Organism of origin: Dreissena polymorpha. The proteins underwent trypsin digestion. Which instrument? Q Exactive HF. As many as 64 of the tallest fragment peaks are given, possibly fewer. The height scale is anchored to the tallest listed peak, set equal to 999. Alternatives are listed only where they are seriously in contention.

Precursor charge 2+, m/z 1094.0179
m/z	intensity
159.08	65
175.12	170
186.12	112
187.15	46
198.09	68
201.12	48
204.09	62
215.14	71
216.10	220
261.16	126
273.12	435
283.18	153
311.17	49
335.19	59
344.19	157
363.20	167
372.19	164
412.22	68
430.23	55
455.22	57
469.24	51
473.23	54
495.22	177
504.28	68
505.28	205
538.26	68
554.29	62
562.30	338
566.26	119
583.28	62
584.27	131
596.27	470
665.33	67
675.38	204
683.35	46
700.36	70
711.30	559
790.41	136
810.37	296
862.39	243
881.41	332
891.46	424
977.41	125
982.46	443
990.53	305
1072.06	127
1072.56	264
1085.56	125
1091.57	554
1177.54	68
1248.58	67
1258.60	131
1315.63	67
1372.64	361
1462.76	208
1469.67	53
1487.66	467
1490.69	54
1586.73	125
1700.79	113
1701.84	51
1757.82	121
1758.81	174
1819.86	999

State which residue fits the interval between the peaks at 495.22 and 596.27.
Peak-to-peak difference 101.05; matches threonine (T), residue mass 101.05.

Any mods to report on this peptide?
Yes, it is modified: carbamidomethylation on C19.

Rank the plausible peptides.
GGTLTGNVDGGYLTAVDTC[Carbamidomethyl]TSK
Reliability: near certain

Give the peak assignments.
y3+ (335.19); y4+ (495.22); y5+ (596.27); y6+ (711.30); y7+ (810.37); y8+ (881.41); y9+ (982.46); y11+ (1258.60); y12+ (1315.63); y13+ (1372.64); y14+ (1487.66); y15+ (1586.73); y16+ (1700.79); y17+ (1757.82); b3+ (216.10); b5+ (430.23); b8+ (700.36); y14-H2O+ (1469.67); b3-H2O+ (198.09); b4-H2O+ (311.17); b5-H2O+ (412.22); b6-H2O+ (469.24); b7-H2O+ (583.28); b7-NH3+ (584.27); b8-NH3+ (683.35); internal TGN (273.12); internal TGNV (372.19); y17+ isotope (1758.81)

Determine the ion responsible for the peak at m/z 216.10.
m/z 216.10 is assigned as b3+, that is, the first 3 residues (GGT), charge 1+.

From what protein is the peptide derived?
Uncharacterized protein (DPMN_094886, A0A9D4L5H9), residues 589 to 610.